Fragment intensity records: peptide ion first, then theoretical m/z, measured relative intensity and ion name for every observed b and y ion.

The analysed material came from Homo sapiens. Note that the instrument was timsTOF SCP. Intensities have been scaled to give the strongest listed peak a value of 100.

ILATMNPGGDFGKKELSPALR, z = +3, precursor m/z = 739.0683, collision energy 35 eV
227.18	35	b2
288.20	34	y2
298.21	18	b3
399.26	68	b4
456.29	31	y4
530.30	74	b5
543.32	35	y5
549.84	46	y10 2+
623.37	68	y11 2+
644.34	9	b6
656.41	18	y6
680.88	41	y12 2+
709.39	19	y13 2+
785.45	47	y7
786.43	100	y15 2+
843.45	70	y16 2+
855.44	61	b9
880.46	55	b17 2+
908.97	46	y17 2+
913.55	19	y8
959.50	16	y18 2+
995.01	55	y19 2+
1051.56	69	y20 2+

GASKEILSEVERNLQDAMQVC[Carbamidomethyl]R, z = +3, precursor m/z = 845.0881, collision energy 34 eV
344.19	21	b4
473.24	49	b5
562.28	59	y4
586.32	52	b6
693.32	49	y5
695.84	63	y11 2+
699.40	40	b7
760.36	100	y12 2+
764.35	49	y6
809.89	56	y13 2+
874.41	57	y14 2+
879.38	60	y7
885.46	51	b16 2+
915.48	59	b9
917.93	59	y15 2+
974.47	12	y16 2+
1031.01	23	y17 2+

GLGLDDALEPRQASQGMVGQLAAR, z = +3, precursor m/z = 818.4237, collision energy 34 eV
228.13	40	b3
246.16	24	y2
317.19	4	y3
341.22	21	b4
357.72	4	y7 2+
430.28	20	y4
456.25	25	b5
558.34	33	y5
571.27	29	b6
615.36	34	y6
633.33	21	b12 2+
642.31	40	b7
658.84	22	y13 2+
668.85	20	b13 2+
714.43	24	y7
736.89	29	y14 2+
755.39	20	b8
776.39	19	b15 2+
785.42	100	y15 2+
804.90	28	b16 2+
845.47	18	y8
849.94	34	y16 2+
870.42	12	b17 2+
884.44	21	b9
902.49	24	y9
906.48	28	y17 2+
919.96	18	b18 2+
942.00	33	y18 2+
948.47	4	b19 2+
999.51	26	y19 2+
1057.03	57	y20 2+
1117.58	20	y11
1137.59	5	b11
1142.08	12	y22 2+

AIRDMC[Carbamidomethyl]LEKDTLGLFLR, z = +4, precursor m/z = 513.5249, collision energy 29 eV
288.20	56	y2
374.17	43	b6 2+
435.27	49	y3
548.36	23	y4
587.30	34	b5
605.38	100	y5
616.79	28	b10 2+
752.37	51	b13 2+
989.45	35	b8

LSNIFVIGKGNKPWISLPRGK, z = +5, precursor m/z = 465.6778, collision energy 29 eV
457.29	58	y4
570.37	78	y5
657.40	71	y6
769.45	100	y14 2+
770.49	78	y7
1053.62	61	y9
1352.78	38	y12

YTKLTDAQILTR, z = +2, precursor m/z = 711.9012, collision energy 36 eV
393.21	58	b3
502.33	51	y4
506.30	100	b4
607.34	92	b5
701.43	87	y6
722.37	46	b6
816.46	62	y7
917.51	39	y8
1030.59	28	y9

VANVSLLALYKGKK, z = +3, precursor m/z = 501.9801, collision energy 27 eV
285.16	41	b3
312.20	40	y5 2+
332.23	29	y3
384.22	23	b4
460.32	23	y4
517.34	16	y9 2+
560.86	100	y10 2+
610.39	41	y11 2+
623.39	20	y5
667.41	25	y12 2+
702.93	26	y13 2+
736.47	6	y6
807.51	21	y7
920.59	45	y8
1033.68	20	y9
1044.61	28	b10
1219.78	22	y11

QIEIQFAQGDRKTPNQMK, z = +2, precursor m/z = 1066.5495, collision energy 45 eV
278.15	98	y2
371.19	88	b3
484.28	95	b4
612.34	69	b5
617.31	31	y5
718.36	92	y6
846.45	80	y7
1002.55	46	y8
1130.55	100	b10
1373.70	94	y12

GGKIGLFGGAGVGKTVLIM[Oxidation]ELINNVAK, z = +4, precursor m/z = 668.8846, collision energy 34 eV
218.15	37	y2
273.16	70	y5 2+
317.22	27	y3
337.21	100	b7 2+
356.23	49	b4
386.24	56	y7 2+
413.25	95	b5
431.26	54	y4
524.28	50	y9 2+
526.33	59	b6
545.30	93	y5
650.87	69	b15 2+
658.39	58	y6
673.40	37	b7
700.41	63	b16 2+
730.42	58	b8
756.95	60	b17 2+
771.47	37	y7
787.45	17	b9
801.47	97	y14 2+
813.49	34	b18 2+
829.98	21	y15 2+
858.48	17	b10
879.51	7	y16 2+
900.51	40	y8
908.02	50	y17 2+
915.50	22	b11
972.05	46	y19 2+
1047.55	8	y9
1178.66	24	b24 2+

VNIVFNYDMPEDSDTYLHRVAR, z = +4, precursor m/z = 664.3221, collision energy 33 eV
214.12	7	b2
246.16	15	y2
319.70	34	y5 2+
327.20	38	b3
345.22	15	y3
426.27	25	b4
457.77	20	y7 2+
501.33	21	y4
508.29	31	y8 2+
565.81	20	y9 2+
573.34	12	b5
609.32	31	y10 2+
638.38	9	y5
666.84	36	y11 2+
687.38	8	b6
731.36	43	y12 2+
751.47	18	y6
779.88	100	y13 2+
845.40	19	y14 2+
850.45	14	b7
902.92	3	y15 2+
965.47	26	b8
984.45	25	y16 2+
1015.58	14	y8
1041.47	7	y17 2+
1115.01	14	y18 2+

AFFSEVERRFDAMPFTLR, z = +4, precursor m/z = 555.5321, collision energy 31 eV
288.20	41	y2
389.25	67	y3
536.32	55	y4
633.37	50	y5
692.84	86	b11 2+
728.35	79	b12 2+
793.87	100	b13 2+
835.45	33	y7
950.48	36	y8

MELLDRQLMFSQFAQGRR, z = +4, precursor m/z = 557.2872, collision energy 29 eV
261.09	55	b2
294.17	37	y5 2+
374.17	42	b3
388.24	84	y3
431.74	29	y7 2+
475.25	100	y8 2+
516.30	49	y4
548.79	43	y9 2+
587.34	16	y5
602.29	34	b5
670.85	68	y11 2+
862.46	27	y7
999.53	42	b8